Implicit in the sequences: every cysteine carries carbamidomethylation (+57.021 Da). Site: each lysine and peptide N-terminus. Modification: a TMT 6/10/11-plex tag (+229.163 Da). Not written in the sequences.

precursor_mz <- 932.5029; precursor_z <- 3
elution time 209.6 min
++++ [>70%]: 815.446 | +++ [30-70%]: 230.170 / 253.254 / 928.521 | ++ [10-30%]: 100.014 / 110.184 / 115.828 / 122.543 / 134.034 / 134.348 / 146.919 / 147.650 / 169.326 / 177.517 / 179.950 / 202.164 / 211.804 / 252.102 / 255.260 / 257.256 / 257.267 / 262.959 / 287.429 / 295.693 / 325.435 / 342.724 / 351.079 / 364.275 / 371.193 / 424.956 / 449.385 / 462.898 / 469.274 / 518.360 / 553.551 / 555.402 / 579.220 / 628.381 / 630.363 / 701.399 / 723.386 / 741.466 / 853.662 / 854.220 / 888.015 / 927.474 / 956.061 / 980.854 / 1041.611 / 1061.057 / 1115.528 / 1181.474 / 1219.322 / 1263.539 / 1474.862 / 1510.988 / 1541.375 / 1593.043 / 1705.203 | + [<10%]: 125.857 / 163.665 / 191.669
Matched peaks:
723.386  y4+
927.474  y6+ +FG
630.363  b4+
701.399  b5+ +A
815.446  b6+ +N
928.521  b7+ +I
1041.611  b8+ +L
371.193  int LQE
469.274  int NILQ
230.170  intact tag
Proposed peptide: VTEAANILQELQVETFGSMEK [high]
Elemental formula: C117[13C]8H205N27[15N]2O40S; Monoisotopic mass: 2794.4828 Da; Share of listed intensity explained: 27%; Bond coverage: 7 of 20; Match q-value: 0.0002; Species: Mytilus galloprovincialis; Order not shown by the fragments: V1-A4, Q9-T15, F16-G17, S18-K21

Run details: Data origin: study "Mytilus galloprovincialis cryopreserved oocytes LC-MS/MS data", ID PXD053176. The sample comes from Mytilus galloprovincialis. Sample details: material: oocytes; multiplexed conditions: seawater control, DMSO 1.5 M, ethylene glycol 1.5 M, each cryoprotectant with flash freezing or monitored slow freezing; fraction: 6. Digested with trypsin. The mass spectrometer was LTQ Orbitrap Elite.